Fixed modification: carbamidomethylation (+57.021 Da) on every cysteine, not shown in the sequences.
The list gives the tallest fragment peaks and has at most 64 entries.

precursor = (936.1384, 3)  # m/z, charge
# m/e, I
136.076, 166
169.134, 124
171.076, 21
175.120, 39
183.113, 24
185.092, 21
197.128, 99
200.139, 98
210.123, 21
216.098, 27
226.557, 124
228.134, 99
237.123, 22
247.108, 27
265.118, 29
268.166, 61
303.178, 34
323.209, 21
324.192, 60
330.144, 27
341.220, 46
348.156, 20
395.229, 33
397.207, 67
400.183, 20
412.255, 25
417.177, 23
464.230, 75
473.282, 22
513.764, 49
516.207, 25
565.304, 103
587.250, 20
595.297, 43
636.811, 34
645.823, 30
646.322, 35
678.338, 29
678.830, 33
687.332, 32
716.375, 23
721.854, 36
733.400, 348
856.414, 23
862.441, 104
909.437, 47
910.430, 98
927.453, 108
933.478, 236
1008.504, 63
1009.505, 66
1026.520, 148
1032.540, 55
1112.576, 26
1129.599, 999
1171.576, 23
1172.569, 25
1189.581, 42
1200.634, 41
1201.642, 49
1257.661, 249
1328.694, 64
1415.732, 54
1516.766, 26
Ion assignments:
m/z 175.12: y1 +R
m/z 303.18: y2 +Q
m/z 473.28: y4 +AV
m/z 733.40: y6 +PY
m/z 862.44: y7 +E
m/z 933.48: y8 +A
m/z 1032.54: y9 +V
m/z 1129.60: y10 +P
m/z 565.30: y10++
m/z 1200.63: y11 +A
m/z 1257.66: y12 +G
m/z 1328.69: y13 +A
m/z 1415.73: y14 +S
m/z 1516.77: y15 +T
m/z 228.13: b2 +QV
m/z 341.22: b3 +I
m/z 412.26: b4 +A
m/z 856.41: b8
m/z 927.45: b9 +A
m/z 1026.52: b10 +V
m/z 1189.58: b11 +Y
m/z 716.38: y6-NH3
m/z 1112.58: y10-NH3
m/z 210.12: b2-H2O
m/z 323.21: b3-H2O
m/z 324.19: b3-NH3
m/z 395.23: b4-NH3
m/z 909.44: b9-H2O
m/z 910.43: b9-NH3
m/z 1008.50: b10-H2O
m/z 1171.58: b11-H2O
m/z 1172.57: b11-NH3
m/z 200.14: a2
m/z 169.13: PV-CO internal
m/z 197.13: PV internal
m/z 216.10: SQ internal
m/z 237.12: YT-CO internal
m/z 247.11: YT-H2O internal
m/z 265.12: YT internal
m/z 268.17: APV internal
m/z 397.21: PVAE internal
m/z 400.18: DNAV internal
m/z 136.08: immonium Y
m/z 1009.51: b10-H2O M+1
m/z 1201.64: y11 M+1
Ranked matches:
* QVIASQDNAVYTTSAGAPVAEPYAVQR (prob. 99%)
Modifications: none | Molecular formula: C122H192N34O42 | Error: +0.0 ppm | Share of listed intensity explained: 86% | Source protein: Catalase (FOMPIDRAFT_1147363, S8E811) | Protein positions: 5-31 | Residues whose order the peaks leave open: Q1-V2, S5-N8, P22-Y23, A24-V25

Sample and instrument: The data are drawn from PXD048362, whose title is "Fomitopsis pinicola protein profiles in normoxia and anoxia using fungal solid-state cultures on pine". The sample was taken from Fomitopsis pinicola. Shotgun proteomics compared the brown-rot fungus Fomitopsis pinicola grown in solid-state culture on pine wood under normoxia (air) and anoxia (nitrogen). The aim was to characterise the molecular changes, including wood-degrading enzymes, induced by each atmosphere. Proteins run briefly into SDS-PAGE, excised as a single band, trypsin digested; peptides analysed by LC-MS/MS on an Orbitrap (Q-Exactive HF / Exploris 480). The peptides come from proteins digested with trypsin. Instrument | Orbitrap Exploris 480.